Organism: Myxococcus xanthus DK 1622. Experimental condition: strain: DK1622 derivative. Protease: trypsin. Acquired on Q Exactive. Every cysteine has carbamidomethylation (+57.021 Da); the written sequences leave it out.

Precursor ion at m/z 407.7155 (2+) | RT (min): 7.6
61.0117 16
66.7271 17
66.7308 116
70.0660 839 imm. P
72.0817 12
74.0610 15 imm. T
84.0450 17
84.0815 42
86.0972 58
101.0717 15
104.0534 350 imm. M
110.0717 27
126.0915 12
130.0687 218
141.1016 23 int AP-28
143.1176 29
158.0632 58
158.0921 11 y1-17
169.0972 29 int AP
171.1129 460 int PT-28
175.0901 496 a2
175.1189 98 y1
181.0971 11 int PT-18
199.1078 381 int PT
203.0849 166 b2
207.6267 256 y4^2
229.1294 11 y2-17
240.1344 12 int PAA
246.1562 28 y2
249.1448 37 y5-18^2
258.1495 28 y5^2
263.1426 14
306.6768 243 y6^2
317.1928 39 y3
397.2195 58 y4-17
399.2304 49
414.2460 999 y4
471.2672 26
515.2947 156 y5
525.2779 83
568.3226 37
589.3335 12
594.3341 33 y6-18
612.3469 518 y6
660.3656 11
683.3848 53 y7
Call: MAPTPAAR (high)
Mods: none | Calculated mass: 813.4167 Da | Precursor mass error: -0.3 ppm | Explained intensity: 86% | Bond coverage: 7 of 7 | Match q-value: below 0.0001 | Protein match: Uncharacterized protein (MXAN_6116, Q1CZC2) | Organism: Myxococcus xanthus